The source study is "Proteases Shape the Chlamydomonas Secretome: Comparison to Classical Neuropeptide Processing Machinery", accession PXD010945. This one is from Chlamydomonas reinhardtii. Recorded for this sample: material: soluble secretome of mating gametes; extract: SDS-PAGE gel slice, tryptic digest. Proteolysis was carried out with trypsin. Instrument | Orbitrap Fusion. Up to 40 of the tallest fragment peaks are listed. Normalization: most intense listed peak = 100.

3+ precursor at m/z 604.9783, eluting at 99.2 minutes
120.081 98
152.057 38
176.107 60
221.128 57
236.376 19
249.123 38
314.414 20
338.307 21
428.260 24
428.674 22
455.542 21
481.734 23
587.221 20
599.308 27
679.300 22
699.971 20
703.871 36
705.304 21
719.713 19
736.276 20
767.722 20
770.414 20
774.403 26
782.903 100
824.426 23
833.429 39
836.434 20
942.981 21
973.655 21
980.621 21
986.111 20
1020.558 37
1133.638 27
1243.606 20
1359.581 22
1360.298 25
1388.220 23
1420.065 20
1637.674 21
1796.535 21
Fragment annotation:
m/z 120.081: imm(F)
m/z 221.128: a2
m/z 249.123: b2
m/z 599.308: prec-NH3^3+
m/z 703.871: y12^2+
m/z 782.903: y14^2+
m/z 824.426: y15-H2O^2+
m/z 833.429: y15^2+
m/z 836.434: y6
m/z 1020.558: y8
m/z 1133.638: y9
Candidate sequences:
#1 FTGTGTDIALM[Oxidation]DWLKK, fairly confident, 90%
Formula: C82H129N19O25S | Share of listed intensity explained: 43% | Cleavages seen: 6 of 15